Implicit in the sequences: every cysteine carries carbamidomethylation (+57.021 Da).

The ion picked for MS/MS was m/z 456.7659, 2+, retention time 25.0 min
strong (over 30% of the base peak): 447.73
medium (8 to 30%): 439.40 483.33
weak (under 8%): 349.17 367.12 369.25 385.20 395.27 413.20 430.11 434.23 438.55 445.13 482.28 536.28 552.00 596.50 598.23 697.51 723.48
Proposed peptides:
1. QSTINTIK(+8) (0.99)
Monoisotopic mass: 911.5167 Da; Precursor mass error: +0.5 ppm; Backbone bonds with an ion: 4 of 7; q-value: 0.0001
Matched peaks: y3 = 369.25, b4-17 = 413.20, b4 = 430.11, precursor-18^2+ = 447.73, y4 = 483.33, y5 = 596.50, y6 = 697.51

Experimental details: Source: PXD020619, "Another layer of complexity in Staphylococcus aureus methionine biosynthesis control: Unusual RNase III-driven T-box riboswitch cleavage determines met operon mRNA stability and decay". Derived from Staphylococcus aureus subsp. aureus str. Newman. The sample was digested using trypsin. Fragmentation by CID. Fragment tolerance: 0.5 m/z.